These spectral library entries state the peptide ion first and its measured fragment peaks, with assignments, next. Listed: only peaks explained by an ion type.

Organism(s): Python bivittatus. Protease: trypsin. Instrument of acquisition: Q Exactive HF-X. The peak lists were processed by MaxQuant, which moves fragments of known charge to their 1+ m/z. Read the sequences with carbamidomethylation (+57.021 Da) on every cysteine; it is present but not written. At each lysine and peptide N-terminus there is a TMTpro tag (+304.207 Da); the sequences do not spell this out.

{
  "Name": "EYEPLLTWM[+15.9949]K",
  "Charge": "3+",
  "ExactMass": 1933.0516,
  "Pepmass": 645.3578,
  "mz_values": [136.076,159.092,183.149,211.144,260.139,288.134,305.214,406.262,434.257,451.320,534.357,597.320,598.355,698.367,720.436,726.362,767.406,784.434,821.484,823.414,885.482,908.504,936.499,1049.583,1132.621,1150.629],
  "intensity_values": [7.5,35.5,7.9,5.4,8.2,5.2,7.7,5.3,15.5,51.6,33.5,16.6,31.8,6.4,13.2,100.0,6.3,13.7,12.8,15.8,8.0,11.0,44.3,7.7,10.2,5.2],
  "ion": ["immonium Y","immonium W","int(PL-CO)","int(PL)","int(TW-CO)","int(TW)","tag ion","a1","b1","y1","y2-CH4SO","b2","y2","a3","y3-CH4SO","b3","y3-NH3","y3","y4-CH4SO","b4","y4","a5","b5","b6","b7-H2O","b7"]
}
Probability correct: 99%

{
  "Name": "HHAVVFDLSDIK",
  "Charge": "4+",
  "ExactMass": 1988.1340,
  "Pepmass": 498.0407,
  "mz_values": [110.072,120.081,183.113,199.144,201.123,203.066,209.103,229.118,263.103,305.214,362.171,414.279,442.273,451.320,551.337,564.404,579.332,622.374,650.369,679.431,721.442,749.437,766.464,848.506,1092.590,1110.601,1195.690,1223.685,1292.707,1407.735,1425.744],
  "intensity_values": [13.5,6.5,1.8,2.4,13.3,3.0,2.3,1.9,3.1,6.2,4.6,3.9,25.4,100.0,9.4,17.9,45.6,8.6,94.0,7.3,18.4,85.0,2.7,50.7,1.9,75.0,1.9,2.5,3.9,2.1,3.3],
  "ion": ["immonium H","immonium F","int(LS-H2O)","int(VV)","int(LS)","int(SD)","int(HA)","int(DL)","int(FD)","tag ion","int(VFD)","a1","b1","y1","a2","y2","b2","a3","b3","y3","a4","b4","y4","b5","b7-H2O","b7","a8","b8","b9-H2O","b10-H2O","b10"]
}
Probability correct: 99%

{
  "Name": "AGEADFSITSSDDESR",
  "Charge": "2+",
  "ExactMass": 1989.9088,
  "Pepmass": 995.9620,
  "mz_values": [175.119,262.151,305.214,348.256,376.251,391.193,433.273,506.220,562.315,633.353,748.379,795.313,895.449,896.359,964.469,982.480,983.483,1009.442,1095.564,1096.476,1196.612,1243.543,1358.570,1485.701,1600.729],
  "intensity_values": [24.1,47.0,20.7,14.5,43.0,58.6,10.6,58.9,30.4,14.2,62.0,12.6,17.4,9.3,11.4,10.1,10.7,8.4,15.5,18.1,9.5,100.0,13.8,12.3,11.2],
  "ion": ["y1","y2","tag ion","a1","b1","y3","b2","y4","b3","b4","b5","y7","b6","y8","b7-H2O","b7","b7+i","y9","b8","y10","b9","y11","y12","b12","b13"]
}
Probability correct: 99%

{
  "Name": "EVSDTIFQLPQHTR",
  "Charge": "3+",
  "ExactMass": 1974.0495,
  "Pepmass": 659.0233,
  "mz_values": [110.072,120.081,175.119,226.119,276.134,276.166,363.177,396.199,413.225,434.257,533.326,541.284,620.357,621.310,638.337,717.373,735.384,751.421,808.436,818.421,836.432,862.453,879.479,921.522,931.505,949.516,1009.521,1026.548,1096.585,1139.630,1224.643],
  "intensity_values": [9.4,46.9,8.7,3.0,15.5,4.8,2.9,5.3,7.5,16.7,17.8,6.2,9.7,8.3,100.0,2.7,42.9,27.8,6.3,36.6,65.7,8.1,25.7,5.1,11.5,29.1,4.1,38.5,10.0,3.6,3.6],
  "ion": ["immonium H","immonium F","y1","int(PQ)","int(FQ)","y2","int(PQH)","y3-NH3","y3","b1","b2","y4","b3","y5-NH3","y5","b4-H2O","b4","y6","a5","b5-H2O","b5","y7-NH3","y7","a6","b6-H2O","b6","y8-NH3","y8","b7","y9","b8"]
}
Probability correct: 99%

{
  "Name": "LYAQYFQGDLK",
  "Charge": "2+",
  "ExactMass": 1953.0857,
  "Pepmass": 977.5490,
  "mz_values": [305.214,390.304,418.299,451.320,553.368,564.404,581.362,624.404,652.399,679.430,736.453,752.463,780.458,847.485,864.512,915.527,943.522,1011.581,1062.596,1090.590,1174.644,1218.647,1285.676,1302.703,1373.750,1390.697,1503.781,1536.803,1954.093],
  "intensity_values": [49.1,36.4,100.0,68.9,12.4,70.6,56.3,8.4,52.5,17.4,48.5,12.3,66.8,13.7,24.1,13.0,43.3,33.6,8.7,26.1,23.7,18.4,8.3,10.6,12.2,32.4,10.0,17.5,89.1],
  "ion": ["tag ion","a1","b1","y1","a2","y2","b2","a3","b3","y3","y4","a4","b4","y5-NH3","y5","a5","b5","y6","a6","b6","y7","b7","y8-NH3","y8","y9","b9","b10","y10","precursor"]
}
Probability correct: 99%